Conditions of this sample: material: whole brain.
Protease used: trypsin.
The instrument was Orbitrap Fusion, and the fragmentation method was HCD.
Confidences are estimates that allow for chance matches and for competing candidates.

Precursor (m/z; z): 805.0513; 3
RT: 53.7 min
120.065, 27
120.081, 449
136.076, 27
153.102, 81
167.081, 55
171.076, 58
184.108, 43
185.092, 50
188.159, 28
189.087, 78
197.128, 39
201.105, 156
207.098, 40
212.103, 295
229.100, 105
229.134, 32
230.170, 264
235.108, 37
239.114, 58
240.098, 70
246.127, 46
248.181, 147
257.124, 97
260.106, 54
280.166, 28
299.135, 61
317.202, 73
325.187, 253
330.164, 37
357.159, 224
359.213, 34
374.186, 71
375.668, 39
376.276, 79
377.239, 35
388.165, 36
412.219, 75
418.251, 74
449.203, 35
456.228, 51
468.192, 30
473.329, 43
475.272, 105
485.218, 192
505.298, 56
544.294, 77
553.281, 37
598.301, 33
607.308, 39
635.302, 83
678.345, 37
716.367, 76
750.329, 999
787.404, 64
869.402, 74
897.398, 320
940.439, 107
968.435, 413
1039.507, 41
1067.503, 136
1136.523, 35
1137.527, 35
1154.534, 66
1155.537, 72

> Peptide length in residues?
20 residues in total.

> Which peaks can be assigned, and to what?
* 120.065 = y1 +T
* 207.098 = y2 +S
* 317.202 = b1 +(+229.16)-S
* 418.251 = b2 +T
* 475.272 = b3 +G
* 635.302 = b4 +C(+57.02)
* 750.329 = b5 +D
* 897.398 = b6 +F
* 968.435 = b7 +A
* 1067.503 = b8 +V
* 1154.534 = b9 +S
* 189.087 = y2-H2O
* 1136.523 = b9-H2O
* 607.308 = a4
* 869.402 = a6
* 940.439 = a7
* 1039.507 = a8
* 167.081 = int SP-H2O
* 184.108 = int PN-CO
* 185.092 = int SP
* 201.105 = int MP-CO
* 212.103 = int PN
* 229.100 = int MP
* 257.124 = int QQ
* 260.106 = int MQ
* 299.135 = int SPN
* 325.187 = int PNL
* 357.159 = int PMQ
* 388.165 = int MQQ
* 412.219 = int SPNL
* 456.228 = int PNLM
* 485.218 = int PMQQ
* 553.281 = int PNLMP
* 598.301 = int PMQQI
* 120.081 = imm. F
* 230.170 = whole tag
* 1137.527 = b9-H2O 13C
* 1155.537 = b9 13C

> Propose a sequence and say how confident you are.
(+229.16)-STGC(+57.02)DFAVSPNLMPMQQIST
Confidence: high

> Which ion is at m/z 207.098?
m/z 207.098 = y2; the last 2 residues (ST), charge 1+.

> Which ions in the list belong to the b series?
b1, b2, b3, b4, b5, b6, b7, b8 and b9.

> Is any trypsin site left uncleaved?
Count: 0.

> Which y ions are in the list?
y1 and y2.